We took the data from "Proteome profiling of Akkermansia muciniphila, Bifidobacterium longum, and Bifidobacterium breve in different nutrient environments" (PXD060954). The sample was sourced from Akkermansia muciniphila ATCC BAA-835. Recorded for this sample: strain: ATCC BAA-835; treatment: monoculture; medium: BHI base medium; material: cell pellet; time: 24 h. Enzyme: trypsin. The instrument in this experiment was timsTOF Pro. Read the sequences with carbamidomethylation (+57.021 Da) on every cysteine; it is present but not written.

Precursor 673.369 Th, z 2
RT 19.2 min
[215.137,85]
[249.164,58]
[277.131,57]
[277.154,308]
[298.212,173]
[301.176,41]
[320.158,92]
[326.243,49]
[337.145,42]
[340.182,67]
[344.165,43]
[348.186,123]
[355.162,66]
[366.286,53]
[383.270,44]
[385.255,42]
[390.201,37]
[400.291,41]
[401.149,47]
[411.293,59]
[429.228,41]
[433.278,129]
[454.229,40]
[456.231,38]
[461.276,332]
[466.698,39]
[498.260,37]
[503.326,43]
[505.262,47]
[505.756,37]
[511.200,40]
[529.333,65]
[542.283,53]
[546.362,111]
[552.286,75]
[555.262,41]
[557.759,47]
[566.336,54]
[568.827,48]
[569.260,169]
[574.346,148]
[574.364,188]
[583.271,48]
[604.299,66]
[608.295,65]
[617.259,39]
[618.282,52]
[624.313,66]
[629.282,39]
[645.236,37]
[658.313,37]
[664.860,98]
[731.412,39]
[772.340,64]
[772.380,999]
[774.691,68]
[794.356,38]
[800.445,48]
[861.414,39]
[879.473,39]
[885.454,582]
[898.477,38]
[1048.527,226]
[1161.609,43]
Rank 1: IALYLPEQVDGK, 90%
Mods: none; Share of listed intensity explained: 55%; Cleavages seen: 5 of 11; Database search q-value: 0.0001; Protein match: YD repeat protein (Amuc_0036, B2UL94); Residues: 429-440; Protein's organism: Akkermansia muciniphila; Neutral mass: 1344.723 Da
Peak identities: y7 772.380; y8 885.454; y9 1048.527; y10 1161.609; b3 298.212; b4 461.276; b5 574.364; b7 800.445; y6-NH3 658.313; a4 433.278; a5 546.362; parent-NH3++ 664.860; internal-LY 277.154; internal-PEQ 355.162; internal-PEQV 454.229